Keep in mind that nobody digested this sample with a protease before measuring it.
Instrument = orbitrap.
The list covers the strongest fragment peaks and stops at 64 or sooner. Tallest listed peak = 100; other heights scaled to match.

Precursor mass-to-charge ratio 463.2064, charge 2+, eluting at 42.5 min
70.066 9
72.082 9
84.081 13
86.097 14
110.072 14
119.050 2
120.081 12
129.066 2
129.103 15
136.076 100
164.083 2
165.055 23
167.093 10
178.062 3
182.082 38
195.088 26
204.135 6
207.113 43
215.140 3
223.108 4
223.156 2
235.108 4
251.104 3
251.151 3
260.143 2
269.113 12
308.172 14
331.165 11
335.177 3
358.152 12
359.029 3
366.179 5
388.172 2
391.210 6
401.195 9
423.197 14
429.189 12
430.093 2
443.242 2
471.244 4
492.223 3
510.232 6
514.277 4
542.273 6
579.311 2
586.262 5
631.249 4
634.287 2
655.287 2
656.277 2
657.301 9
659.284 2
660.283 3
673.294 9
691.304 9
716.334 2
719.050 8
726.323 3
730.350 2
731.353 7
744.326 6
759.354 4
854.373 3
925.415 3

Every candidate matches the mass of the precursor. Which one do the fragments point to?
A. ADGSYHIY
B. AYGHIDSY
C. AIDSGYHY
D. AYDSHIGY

Option: B; peptide: AYGHIDSY. Totals of matched b and y ions: 4 for A, 10 for B, 3 for C and 5 for D.

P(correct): 99%
Assignments:
182.082,y1
269.113,y2
634.287,y5
691.304,y6
854.373,y7
235.108,b2
429.189,b4
542.273,b5
657.301,b6
744.326,b7
251.104,y2-H2O
673.294,y6-H2O
726.323,b7-H2O
207.113,a2
401.195,a4
514.277,a5
716.334,a7
167.093,int(GH-CO)
195.088,int(GH)
223.156,int(HI-CO)
251.151,int(HI)
308.172,int(GHI)
358.152,int(YGH)
366.179,int(HID)
423.197,int(GHID)
86.097,immonium L/I
110.072,immonium H
136.076,immonium Y